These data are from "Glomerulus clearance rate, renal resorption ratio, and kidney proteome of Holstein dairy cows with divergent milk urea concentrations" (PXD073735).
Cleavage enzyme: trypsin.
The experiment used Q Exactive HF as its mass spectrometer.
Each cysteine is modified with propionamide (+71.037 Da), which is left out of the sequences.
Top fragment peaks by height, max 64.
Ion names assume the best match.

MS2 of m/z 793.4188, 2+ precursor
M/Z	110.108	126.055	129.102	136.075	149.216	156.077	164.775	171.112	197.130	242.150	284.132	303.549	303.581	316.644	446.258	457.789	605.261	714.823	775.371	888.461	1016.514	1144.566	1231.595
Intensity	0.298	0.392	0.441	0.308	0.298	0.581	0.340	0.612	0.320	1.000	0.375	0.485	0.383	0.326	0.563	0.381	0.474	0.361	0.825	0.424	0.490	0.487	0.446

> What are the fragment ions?
  156.077 y1 +H
  284.132 y3 +GA
  605.261 y6 +ASY
  775.371 y8 +GL
  888.461 y9 +L
  1016.514 y11 +GA
  1144.566 y13 +GA
  1231.595 y14 +S
  171.112 b2 +LG
  242.150 b3 +A
  136.075 Imm-Y

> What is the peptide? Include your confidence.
{"LGALSGAGALGLASYGAH": 0.99}

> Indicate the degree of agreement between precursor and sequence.
We calculate m/z 793.4203, so the error is -1.9 ppm.

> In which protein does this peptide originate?
Transmembrane protein 256 (TMEM256, Q2KI29), residues 11 to 28.

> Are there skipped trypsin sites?
No site was missed.

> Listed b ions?
b2 and b3.